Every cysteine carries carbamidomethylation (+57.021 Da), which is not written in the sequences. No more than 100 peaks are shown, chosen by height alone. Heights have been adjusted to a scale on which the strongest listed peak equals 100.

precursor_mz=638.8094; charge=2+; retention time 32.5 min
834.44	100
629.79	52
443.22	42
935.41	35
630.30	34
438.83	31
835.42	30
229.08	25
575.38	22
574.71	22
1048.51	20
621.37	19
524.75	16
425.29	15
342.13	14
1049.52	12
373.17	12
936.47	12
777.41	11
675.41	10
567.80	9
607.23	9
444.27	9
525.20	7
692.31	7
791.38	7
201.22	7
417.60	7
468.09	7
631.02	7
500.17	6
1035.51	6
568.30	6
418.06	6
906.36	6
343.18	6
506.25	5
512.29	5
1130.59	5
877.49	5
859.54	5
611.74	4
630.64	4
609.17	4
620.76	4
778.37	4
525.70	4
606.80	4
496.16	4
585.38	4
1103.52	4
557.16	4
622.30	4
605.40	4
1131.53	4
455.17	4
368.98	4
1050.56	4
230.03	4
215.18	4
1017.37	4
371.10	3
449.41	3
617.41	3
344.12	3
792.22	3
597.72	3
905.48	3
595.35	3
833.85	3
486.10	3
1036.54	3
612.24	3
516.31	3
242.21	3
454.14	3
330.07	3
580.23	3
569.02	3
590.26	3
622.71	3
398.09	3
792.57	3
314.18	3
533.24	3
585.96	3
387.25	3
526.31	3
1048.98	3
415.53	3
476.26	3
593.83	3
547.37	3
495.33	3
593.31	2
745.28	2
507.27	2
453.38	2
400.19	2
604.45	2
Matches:
1. VELTPQCGGTSK: near certain, 98%
Explained intensity: 45%; Source protein: Large ribosomal subunit protein uL6 alpha-beta domain-containing protein (AB1Y20_015995, A0AB34JYA5); Residues: 145-156; Measured neutral mass: 1275.604 Da; Order taken from the database: V1-E2, P5-Q6, C7-S11
Explained peaks:
229.08	b2
314.18	a3
342.13	b3
425.29	b4-H2O
443.22	b4
444.27	b4 M+1
512.29	a5
524.75	y10 2+
609.17	y6
629.79	parent-H2O 2+
834.44	y8
835.42	y8 M+1
935.41	y9
936.47	y9 M+1
1048.51	y10
1130.59	b11
1131.53	b11 M+1

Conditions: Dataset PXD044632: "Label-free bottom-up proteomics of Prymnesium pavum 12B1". The biological source of the sample is Prymnesium parvum. Experimental condition: strain: 12B1; material: lyophilized cell pellet; extract: tryptic peptides (urea/SDS lysate). Protein cleavage by trypsin. Acquisition details: instrument Orbitrap Fusion, fragmentation CID. MS2 resolution: low (0.5 m/z tolerance).